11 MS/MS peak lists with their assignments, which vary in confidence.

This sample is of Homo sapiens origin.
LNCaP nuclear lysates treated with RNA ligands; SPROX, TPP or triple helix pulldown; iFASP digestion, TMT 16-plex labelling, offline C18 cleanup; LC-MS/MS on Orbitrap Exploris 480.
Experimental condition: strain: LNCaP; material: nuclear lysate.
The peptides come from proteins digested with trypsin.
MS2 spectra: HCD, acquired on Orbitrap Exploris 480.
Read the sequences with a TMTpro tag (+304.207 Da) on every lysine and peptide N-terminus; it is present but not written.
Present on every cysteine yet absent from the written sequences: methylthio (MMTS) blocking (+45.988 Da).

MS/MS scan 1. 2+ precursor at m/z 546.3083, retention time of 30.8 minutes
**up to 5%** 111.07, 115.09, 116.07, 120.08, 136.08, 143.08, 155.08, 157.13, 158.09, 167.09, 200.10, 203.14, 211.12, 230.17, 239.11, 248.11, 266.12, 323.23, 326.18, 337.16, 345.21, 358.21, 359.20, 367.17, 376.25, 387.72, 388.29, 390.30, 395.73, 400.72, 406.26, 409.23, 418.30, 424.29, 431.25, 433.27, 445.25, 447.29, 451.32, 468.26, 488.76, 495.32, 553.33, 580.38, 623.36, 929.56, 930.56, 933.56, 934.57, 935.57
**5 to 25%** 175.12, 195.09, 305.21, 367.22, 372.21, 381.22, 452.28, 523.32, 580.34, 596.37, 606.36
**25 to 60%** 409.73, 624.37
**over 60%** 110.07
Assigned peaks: 110.07 imm(H) | 115.09 AA-CO internal | 120.08 imm(F) | 143.08 AA internal | 167.09 HG-CO internal | 195.09 HG internal | 200.10 GAA internal | 203.14 y2 | 211.12 TH-CO internal | 239.11 TH internal | 266.12 HGA internal | 305.21 tag ion | 337.16 HGAA internal | 367.17 ATHG internal | 372.21 b4-H2O^2 | 381.22 b4^2 | 400.72 b5-H2O^2 | 409.73 b5^2 | 424.29 a1 | 445.25 b6^2 | 452.28 b1 | 468.26 y5 | 495.32 a2 | 523.32 b2 | 596.37 a3 | 606.36 b3-H2O | 624.37 b3
Candidate: FATHGAAL
P(correct): 0.95

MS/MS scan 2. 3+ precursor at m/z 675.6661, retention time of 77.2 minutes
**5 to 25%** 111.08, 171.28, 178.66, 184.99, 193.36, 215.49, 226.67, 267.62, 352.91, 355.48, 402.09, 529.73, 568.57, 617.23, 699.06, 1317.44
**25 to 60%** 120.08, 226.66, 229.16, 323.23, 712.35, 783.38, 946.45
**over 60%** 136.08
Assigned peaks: 120.08 imm(F) | 136.08 imm(Y) | 229.16 y2 | 712.35 b3 | 783.38 b4 | 946.45 b5
Candidate: YEDAYQYQNIFGPL
P(correct): 0.85

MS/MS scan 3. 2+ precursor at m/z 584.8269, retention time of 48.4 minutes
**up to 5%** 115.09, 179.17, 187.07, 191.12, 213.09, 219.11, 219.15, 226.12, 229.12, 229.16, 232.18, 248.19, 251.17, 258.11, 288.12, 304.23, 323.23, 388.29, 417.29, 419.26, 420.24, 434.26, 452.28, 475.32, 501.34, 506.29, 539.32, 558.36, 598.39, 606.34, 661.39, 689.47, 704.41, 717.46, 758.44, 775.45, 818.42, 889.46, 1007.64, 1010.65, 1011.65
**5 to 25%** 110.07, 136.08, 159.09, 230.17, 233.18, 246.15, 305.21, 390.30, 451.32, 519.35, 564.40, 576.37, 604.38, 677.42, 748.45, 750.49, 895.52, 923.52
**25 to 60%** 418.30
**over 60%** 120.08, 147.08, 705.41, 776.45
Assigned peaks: 120.08 imm(F) | 147.08 y1 | 187.07 GE internal | 191.12 AF-CO internal | 219.11 AF internal | 229.12 y2-NH3 | 246.15 y2 | 258.11 GEA internal | 288.12 TGE internal | 305.21 tag ion | 390.30 a1 | 418.30 b1 | 501.34 b2-H2O | 519.35 b2 | 558.36 b3-H2O | 576.37 b3 | 677.42 a4 | 705.41 b4 | 748.45 a5 | 758.44 b5-H2O | 776.45 b5 | 895.52 a6 | 923.52 b6
Candidate: ITGEAFVQ
P(correct): 0.99

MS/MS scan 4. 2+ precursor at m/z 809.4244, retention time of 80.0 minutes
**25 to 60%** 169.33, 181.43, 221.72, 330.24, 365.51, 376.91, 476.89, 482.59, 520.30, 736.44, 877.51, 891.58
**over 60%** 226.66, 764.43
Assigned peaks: 520.30 b2 | 736.44 a4 | 764.43 b4 | 877.51 b5
Candidate: NTPFLYDLVMT
P(correct): 0.75

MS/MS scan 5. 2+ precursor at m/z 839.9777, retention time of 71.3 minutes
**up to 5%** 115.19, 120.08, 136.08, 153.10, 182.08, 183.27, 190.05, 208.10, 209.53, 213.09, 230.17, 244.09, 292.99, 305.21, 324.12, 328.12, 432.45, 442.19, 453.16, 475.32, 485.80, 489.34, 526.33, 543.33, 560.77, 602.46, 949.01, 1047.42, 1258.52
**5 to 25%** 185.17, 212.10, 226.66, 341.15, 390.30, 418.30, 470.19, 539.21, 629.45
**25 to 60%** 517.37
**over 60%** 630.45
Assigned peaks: nothing assigned
Candidate: no reliable match

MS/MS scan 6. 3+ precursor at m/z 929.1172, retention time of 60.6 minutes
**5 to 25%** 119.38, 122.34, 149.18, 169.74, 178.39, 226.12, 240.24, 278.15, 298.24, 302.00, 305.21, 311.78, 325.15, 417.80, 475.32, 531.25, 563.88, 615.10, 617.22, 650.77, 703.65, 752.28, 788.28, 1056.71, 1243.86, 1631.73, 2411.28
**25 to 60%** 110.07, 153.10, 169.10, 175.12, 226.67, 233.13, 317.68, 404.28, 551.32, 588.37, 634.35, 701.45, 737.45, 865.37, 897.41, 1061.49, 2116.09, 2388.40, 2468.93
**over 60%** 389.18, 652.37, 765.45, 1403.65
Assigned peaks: 175.12 y1 | 305.21 tag ion | 389.18 PYQ internal | 404.28 b1 | 531.25 y10^2 | 551.32 b2 | 588.37 b3-CH4SO | 634.35 b3-H2O | 652.37 b3 | 701.45 b4-CH4SO | 737.45 a4 | 752.28 y7 | 765.45 b4 | 865.37 y8 | 1061.49 y10 | 1403.65 y14 | 1631.73 y16
Candidate: VM[+15.9949]TIPYQPMPASSPVICAGGQDR isolated at M+1
P(correct): 0.90

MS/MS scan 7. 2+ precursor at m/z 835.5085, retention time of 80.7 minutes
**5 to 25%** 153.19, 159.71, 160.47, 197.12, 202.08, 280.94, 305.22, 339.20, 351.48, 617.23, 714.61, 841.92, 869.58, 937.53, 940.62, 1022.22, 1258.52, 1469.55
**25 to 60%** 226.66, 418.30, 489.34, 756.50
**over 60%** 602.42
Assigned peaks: 202.08 NS internal | 305.22 tag ion | 339.20 AIPG internal | 418.30 b1 | 489.34 b2 | 602.42 b3 | 756.50 b5 | 869.58 b6 | 940.62 b7
Candidate: IAIPGLAGAGNSVLL
P(correct): 0.90

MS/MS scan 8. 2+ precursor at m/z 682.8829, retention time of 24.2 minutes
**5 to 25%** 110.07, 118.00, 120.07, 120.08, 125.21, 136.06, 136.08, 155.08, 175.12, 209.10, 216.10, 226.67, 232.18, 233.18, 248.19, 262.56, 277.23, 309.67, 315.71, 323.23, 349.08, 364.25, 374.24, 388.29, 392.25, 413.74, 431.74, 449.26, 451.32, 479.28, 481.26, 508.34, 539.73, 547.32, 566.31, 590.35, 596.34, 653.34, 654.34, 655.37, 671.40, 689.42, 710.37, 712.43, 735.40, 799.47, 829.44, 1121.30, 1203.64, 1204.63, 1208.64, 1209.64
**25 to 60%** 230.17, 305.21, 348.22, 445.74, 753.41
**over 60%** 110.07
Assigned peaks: 120.08 imm(F) | 305.21 tag ion | 364.25 a1 | 392.25 b1 | 451.32 y1 | 479.28 b2 | 508.34 y2 | 566.31 b3 | 653.34 b4 | 710.37 b5 | 712.43 y4 | 799.47 y5
Candidate: SSSSGFGK
P(correct): 0.90

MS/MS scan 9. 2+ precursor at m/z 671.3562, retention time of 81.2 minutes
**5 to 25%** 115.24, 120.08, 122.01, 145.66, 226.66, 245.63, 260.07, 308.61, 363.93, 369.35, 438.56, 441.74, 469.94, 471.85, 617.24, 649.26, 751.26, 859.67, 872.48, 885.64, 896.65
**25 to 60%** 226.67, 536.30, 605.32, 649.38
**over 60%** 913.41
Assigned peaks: 536.30 b3 | 649.38 b4 | 913.41 b6
Candidate: GSSLCDIAIL
P(correct): 0.40

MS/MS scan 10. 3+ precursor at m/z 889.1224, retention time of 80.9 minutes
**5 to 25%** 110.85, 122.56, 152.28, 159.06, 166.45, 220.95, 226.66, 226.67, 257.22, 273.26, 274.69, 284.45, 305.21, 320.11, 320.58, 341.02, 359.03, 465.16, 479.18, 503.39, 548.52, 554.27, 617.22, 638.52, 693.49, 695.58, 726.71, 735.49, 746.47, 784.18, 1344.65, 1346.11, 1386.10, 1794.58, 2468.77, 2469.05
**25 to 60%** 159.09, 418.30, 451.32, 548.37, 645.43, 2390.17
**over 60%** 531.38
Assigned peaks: 159.09 imm(W) | 274.69 y2^2 | 305.21 tag ion | 418.30 b1 | 451.32 y1 | 503.39 a2 | 531.38 b2 | 548.37 y2 | 645.43 y3 | 746.47 y4
Candidate: LIPYTSVEDFDWCTPPK
P(correct): 0.80

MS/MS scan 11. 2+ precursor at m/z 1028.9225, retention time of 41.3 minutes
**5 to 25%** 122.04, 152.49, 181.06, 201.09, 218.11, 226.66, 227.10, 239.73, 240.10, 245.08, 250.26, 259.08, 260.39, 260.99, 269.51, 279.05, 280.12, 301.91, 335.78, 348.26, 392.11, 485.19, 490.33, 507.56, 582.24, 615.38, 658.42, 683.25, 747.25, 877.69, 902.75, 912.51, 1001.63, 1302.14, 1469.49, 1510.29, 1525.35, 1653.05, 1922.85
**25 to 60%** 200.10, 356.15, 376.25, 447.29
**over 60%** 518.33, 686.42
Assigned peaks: 200.10 y2-H2O | 201.09 y2-NH3 | 218.11 y2 | 227.10 PE internal | 245.08 DE internal | 279.05 EC internal | 348.26 a1 | 356.15 PEE internal | 376.25 b1 | 392.11 EM[+15.9949]D internal | 447.29 b2 | 485.19 PEEE internal | 490.33 a3 | 518.33 b3 | 615.38 b4 | 658.42 a5 | 686.42 b5 | 747.25 PEEEM[+15.9949]D internal | 912.51 b7
Candidate: AAAPAPEEEM[+15.9949]DECEQA
P(correct): 0.90